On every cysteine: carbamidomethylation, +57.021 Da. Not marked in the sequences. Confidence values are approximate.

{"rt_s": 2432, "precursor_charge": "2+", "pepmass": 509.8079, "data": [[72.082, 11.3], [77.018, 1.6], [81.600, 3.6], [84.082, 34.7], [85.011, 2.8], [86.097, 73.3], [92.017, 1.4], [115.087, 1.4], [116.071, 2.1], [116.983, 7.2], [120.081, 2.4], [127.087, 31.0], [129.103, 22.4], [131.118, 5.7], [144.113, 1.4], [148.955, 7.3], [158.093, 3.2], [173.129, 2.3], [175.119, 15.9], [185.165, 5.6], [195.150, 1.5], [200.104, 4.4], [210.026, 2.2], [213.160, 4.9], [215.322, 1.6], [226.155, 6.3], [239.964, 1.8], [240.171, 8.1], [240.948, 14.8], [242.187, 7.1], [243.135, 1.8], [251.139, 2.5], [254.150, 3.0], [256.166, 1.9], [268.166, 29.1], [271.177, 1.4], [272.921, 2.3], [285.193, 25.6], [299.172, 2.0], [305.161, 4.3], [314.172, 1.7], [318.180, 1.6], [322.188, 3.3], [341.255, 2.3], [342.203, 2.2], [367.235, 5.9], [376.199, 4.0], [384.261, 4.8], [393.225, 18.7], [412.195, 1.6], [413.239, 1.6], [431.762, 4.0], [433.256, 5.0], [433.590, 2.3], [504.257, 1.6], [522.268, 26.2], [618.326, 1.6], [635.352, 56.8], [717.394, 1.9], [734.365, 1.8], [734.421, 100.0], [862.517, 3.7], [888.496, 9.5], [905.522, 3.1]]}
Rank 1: LK(+43.01)VLEAFR
Match probability: 0.50
Next best: (+43.01)-LKVLEAFR (confidence 0.40)
Localization is not certain.
Source protein: DNA-directed RNA polymerase subunit beta' (rpoC, A0A0S4KU45)
Protein's organism: Candidatus Nitrospira
Measured neutral mass: 1017.601 Da
What each peak is, assuming the first:
* 72.082 = imm V
* 86.097 = imm L/I
* 120.081 = imm F
* 158.093 = y1-NH3
* 175.119 = y1
* 185.165 = internal VL-CO
* 213.160 = internal VL
* 240.171 = b4-H2O++
* 243.135 = internal LE
* 268.166 = b2-NH3
* 271.177 = internal K(+43.01)V
* 285.193 = b2
* 305.161 = y2-NH3
* 314.172 = internal LEA
* 318.180 = y5++
* 322.188 = y2
* 342.203 = internal VLE
* 367.235 = b3-NH3
* 376.199 = y3-NH3
* 384.261 = b3
* 393.225 = y3
* 413.239 = internal VLEA
* 504.257 = y4-H2O
* 522.268 = y4
* 618.326 = y5-NH3
* 635.352 = y5
* 717.394 = y6-NH3
* 734.421 = y6
* 888.496 = y7-NH3
* 905.522 = y7

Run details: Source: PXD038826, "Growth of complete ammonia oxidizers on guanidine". Sample: Candidatus Nitrospira inopinata. The sample was digested using trypsin. Spectra from Q Exactive HF, fragmentation method HCD.